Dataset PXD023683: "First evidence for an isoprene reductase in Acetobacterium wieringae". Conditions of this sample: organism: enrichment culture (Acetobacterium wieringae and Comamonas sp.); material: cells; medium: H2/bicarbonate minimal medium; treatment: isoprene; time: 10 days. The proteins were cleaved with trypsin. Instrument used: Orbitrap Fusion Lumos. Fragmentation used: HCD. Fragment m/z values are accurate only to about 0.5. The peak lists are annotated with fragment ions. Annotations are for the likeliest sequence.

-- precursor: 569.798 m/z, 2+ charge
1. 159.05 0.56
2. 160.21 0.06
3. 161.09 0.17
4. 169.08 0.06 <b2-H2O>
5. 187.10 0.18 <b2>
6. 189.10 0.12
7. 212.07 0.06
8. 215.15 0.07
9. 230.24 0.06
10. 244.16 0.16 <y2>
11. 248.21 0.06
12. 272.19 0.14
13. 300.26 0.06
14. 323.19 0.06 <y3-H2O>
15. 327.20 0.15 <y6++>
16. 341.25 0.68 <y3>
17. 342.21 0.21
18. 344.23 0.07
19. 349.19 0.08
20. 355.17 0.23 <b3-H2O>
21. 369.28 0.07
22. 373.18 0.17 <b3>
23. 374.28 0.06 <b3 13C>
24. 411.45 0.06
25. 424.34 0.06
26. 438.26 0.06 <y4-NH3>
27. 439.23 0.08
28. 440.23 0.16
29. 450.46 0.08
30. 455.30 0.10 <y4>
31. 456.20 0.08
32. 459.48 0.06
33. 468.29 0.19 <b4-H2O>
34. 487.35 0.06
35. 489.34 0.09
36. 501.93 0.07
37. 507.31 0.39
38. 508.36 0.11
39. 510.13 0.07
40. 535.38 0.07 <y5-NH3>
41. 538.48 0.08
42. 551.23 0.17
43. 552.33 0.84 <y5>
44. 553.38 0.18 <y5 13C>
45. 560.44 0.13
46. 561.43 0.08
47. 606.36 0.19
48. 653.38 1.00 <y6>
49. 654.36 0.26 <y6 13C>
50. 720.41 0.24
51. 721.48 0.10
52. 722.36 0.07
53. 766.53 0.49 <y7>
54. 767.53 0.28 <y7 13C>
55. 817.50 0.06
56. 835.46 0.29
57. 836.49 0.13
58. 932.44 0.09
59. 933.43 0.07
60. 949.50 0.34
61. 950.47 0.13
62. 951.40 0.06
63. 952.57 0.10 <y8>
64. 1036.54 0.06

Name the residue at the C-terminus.
Lysine (K).

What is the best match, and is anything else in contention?
EGWITPNPPK
Confidence: 0.99

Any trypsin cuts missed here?
None were missed.

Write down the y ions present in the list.
y2, y3, y4, y5, y6, y7 and y8.

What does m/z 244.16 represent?
Peak m/z 244.16 -> y2: the last 2 residues (PK), charge 1+.

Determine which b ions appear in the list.
b2 and b3.